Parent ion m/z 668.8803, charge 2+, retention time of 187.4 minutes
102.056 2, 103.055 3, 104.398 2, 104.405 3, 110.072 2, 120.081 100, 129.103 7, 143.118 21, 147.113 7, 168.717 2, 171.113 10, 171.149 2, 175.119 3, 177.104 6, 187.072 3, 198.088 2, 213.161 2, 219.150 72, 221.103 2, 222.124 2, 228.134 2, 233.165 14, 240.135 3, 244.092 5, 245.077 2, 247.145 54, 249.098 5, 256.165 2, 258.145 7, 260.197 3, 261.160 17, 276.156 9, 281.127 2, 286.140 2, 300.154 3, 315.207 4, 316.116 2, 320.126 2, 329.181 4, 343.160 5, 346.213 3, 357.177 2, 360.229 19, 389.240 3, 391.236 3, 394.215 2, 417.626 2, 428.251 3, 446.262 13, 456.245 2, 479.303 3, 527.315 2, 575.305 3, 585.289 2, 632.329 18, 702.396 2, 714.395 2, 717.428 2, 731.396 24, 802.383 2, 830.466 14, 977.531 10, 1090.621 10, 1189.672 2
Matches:
* FVLFVVGEGIEK	99%
Mods: none | Monoisotopic mass: 1335.7438 Da | Precursor mass error: +1.7 ppm | Explained intensity: 85% | Backbone bonds with an ion: 10 of 11 | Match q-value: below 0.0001 | Protein: Elongation factor Ts (tsf, Q7WJ93) | Measured neutral mass: 1335.746 Da
Ions assigned:
y1 147.113
y2 276.156
y3 389.240
y4 446.262
y5 575.305
y6 632.329
y7 731.396
y8 830.466
y9 977.531
y10 1090.621
b2 247.145
b3 360.229
y1-H2O 129.103
y2-H2O 258.145
y4-H2O 428.251
a2 219.150
GI-CO internal 143.118
GI internal 171.113
GE internal 187.072
VL internal 213.161
LF-CO internal 233.165
GEG internal 244.092
VVG internal 256.165
LF internal 261.160
VGE internal 286.140
EGI internal 300.154
VGEG internal 343.160
FVV internal 346.213
GEGI internal 357.177
Imm-E 102.056
Imm-F 120.081

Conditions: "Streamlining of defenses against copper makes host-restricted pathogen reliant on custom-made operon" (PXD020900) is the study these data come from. The material is from Bordetella bronchiseptica. Sample details: material: cells; medium: Stainer-Scholte medium. Proteins were subjected to digestion with trypsin. Run on Q Exactive.